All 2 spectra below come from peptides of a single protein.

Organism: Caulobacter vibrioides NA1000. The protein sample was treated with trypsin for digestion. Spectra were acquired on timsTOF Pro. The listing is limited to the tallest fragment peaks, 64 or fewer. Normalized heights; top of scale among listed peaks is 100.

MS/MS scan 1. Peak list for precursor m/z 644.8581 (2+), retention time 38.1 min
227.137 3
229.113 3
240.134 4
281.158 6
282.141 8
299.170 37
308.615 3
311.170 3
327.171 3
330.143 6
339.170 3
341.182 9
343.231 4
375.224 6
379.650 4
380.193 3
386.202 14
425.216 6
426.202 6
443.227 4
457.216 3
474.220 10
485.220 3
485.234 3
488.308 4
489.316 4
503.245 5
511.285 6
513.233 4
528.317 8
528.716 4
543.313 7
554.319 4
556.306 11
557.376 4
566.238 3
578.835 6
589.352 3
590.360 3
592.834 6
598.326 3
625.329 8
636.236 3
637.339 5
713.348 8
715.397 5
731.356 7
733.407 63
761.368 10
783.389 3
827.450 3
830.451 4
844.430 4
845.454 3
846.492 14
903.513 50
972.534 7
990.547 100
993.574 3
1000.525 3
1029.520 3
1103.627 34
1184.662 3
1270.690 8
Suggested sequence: NALSGISGTLDLK (0.99)
Fragment ions:
- 281.16: b3-H2O
- 282.14: b3-NH3
- 299.17: b3
- 375.22: y3
- 386.20: b4
- 425.22: b5-H2O
- 426.20: b5-NH3
- 443.23: b5
- 488.31: y4
- 543.31: y11-H2O^2
- 556.31: b6
- 578.84: y12-H2O^2
- 589.35: y5
- 625.33: b7-H2O
- 715.40: y7-H2O
- 733.41: y7
- 783.39: b9-H2O
- 846.49: y8
- 903.51: y9
- 972.53: y10-H2O
- 990.55: y10
- 1029.52: b11
- 1103.63: y11

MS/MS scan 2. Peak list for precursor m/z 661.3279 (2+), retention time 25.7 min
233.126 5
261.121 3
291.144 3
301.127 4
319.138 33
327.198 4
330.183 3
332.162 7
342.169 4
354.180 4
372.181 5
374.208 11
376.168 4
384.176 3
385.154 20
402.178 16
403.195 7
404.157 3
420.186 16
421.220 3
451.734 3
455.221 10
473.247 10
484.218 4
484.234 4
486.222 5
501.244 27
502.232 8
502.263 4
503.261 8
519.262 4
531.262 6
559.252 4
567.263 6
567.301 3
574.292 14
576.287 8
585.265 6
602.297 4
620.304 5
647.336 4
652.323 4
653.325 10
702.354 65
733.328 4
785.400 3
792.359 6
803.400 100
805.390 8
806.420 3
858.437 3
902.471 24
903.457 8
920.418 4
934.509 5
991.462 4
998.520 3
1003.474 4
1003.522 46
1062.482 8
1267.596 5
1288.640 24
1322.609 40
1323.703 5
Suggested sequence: NGFTVTGAAEAQR (0.99)
Fragment ions:
- 291.14: a3
- 301.13: b3-H2O
- 319.14: b3
- 374.21: y3
- 402.18: b4-H2O
- 420.19: b4
- 451.73: y9^2
- 486.22: y4-NH3
- 501.24: b5-H2O
- 502.23: b5-NH3
- 502.26: y10^2
- 503.26: y4
- 519.26: b5
- 574.29: y5
- 602.30: b6-H2O
- 620.30: b6
- 652.32: precursor-H2O^2
- 702.35: y7
- 785.40: y8-H2O
- 803.40: y8
- 902.47: y9
- 1003.52: y10

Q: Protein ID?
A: TonB-dependent receptor (CCNA_01021, A0A0H3C6A4).

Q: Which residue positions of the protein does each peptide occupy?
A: NALSGISGTLDLK (157-169), NGFTVTGAAEAQR (178-190).

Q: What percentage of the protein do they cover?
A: Residues covered: 26; residues in the protein: 1037; coverage: 3%.